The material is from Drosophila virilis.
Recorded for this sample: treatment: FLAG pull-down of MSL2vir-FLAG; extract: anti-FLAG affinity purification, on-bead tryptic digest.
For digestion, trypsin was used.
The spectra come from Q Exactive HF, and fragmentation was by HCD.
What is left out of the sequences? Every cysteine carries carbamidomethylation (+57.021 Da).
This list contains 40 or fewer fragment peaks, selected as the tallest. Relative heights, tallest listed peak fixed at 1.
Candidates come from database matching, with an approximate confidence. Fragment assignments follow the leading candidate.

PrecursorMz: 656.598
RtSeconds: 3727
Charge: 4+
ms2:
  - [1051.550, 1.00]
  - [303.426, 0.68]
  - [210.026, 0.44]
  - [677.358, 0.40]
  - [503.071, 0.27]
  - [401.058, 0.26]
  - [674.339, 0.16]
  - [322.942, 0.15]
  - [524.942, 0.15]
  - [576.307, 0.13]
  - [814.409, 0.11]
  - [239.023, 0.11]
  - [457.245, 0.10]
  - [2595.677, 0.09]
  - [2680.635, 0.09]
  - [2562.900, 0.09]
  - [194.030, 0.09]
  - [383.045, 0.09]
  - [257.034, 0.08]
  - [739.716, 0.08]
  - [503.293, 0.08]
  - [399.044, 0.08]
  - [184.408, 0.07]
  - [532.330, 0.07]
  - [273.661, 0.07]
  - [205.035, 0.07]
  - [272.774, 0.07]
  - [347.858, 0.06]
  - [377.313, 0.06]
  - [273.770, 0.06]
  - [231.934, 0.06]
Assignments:
457.25	y9^2
503.29	y5
524.94	y15^3
674.34	y13^2
677.36	y7
814.41	y8
1051.55	b9
Best candidate: [Gln->pyro-Glu]-QRLNLSQLDPKTFADVHSSGLASR (strong)
Theoretical neutral mass: 2622.3514 Da
Explained intensity: 38%
Bonds covered: 6 of 23
Species: Drosophila virilis
Residues the ladder does not order: Q1-D9, P10-K11, T12-D15, G20-R24